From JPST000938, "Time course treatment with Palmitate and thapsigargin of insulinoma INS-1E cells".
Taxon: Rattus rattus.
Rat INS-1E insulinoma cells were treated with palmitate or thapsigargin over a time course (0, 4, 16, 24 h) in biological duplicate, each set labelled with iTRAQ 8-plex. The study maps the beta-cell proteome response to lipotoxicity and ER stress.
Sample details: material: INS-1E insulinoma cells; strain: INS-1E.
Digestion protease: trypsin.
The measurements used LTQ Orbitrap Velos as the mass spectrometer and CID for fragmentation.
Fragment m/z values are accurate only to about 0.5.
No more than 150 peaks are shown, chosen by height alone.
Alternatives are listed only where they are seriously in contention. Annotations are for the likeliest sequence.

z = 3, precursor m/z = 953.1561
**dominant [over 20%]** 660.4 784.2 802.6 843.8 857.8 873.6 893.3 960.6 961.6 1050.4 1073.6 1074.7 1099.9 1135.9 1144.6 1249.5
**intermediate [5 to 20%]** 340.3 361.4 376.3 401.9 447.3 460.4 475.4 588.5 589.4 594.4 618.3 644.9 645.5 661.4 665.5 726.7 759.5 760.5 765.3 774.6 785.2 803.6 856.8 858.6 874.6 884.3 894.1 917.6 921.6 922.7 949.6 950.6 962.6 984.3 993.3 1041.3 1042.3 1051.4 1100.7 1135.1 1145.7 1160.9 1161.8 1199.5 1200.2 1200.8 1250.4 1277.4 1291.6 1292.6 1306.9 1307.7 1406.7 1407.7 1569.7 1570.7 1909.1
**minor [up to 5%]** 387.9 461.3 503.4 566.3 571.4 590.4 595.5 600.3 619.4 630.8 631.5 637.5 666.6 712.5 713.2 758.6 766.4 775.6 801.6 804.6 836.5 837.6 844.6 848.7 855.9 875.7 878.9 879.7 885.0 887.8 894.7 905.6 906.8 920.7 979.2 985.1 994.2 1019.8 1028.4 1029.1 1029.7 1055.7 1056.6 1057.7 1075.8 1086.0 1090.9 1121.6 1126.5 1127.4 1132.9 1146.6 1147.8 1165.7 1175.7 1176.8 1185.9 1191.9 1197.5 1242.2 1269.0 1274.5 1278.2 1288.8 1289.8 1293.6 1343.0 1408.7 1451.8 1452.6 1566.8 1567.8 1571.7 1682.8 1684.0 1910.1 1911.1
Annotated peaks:
361.4 y3
460.4 y4
589.4 y5
660.4 y6
759.5 y7
873.6 y8
960.6 y9
1073.6 y10
1144.6 y11
1291.6 y12
1406.7 y13
1569.7 y14
1682.8 y15
1909.1 y17
376.3 b1
447.3 b2
594.4 b3
665.5 b4
802.6 b5
401.9 b5 2+
949.6 b6
475.4 b6 2+
1175.7 b8
588.5 b8 2+
1288.8 b9
644.9 b9 2+
1451.8 b10
726.7 b10 2+
1566.8 b11
784.2 b11 2+
857.8 b12 2+
893.3 b13 2+
993.3 b15 2+
1050.4 b16 2+
1099.9 b17 2+
1135.1 b18 2+
1249.5 b20 2+
1306.9 b21 2+
571.4 y5-H2O
1056.6 y10-NH3
984.3 b15-H2O 2+
1041.3 b16-H2O 2+
921.6 a6
461.3 y4 M+1
590.4 y5 M+1
595.5 b3 M+1
661.4 y6 M+1
666.6 b4 M+1
760.5 y7 M+1
803.6 b5 M+1
874.6 y8 M+1
950.6 b6 M+1
961.6 y9 M+1
1057.7 y10-NH3 M+1
1074.7 y10 M+1
1145.7 y11 M+1
1176.8 b8 M+1
1289.8 b9 M+1
1292.6 y12 M+1
1407.7 y13 M+1
1452.6 b10 M+1
1567.8 b11 M+1
1570.7 y14 M+1
1684.0 y15 M+1
1910.1 y17 M+1
Best match: [iTRAQ8plex]-AAFAHFPELYDFALSNVAEVDAR (confidence 0.99)
Calculated mass: 2856.4389 Da; Cleavages seen: 20 of 22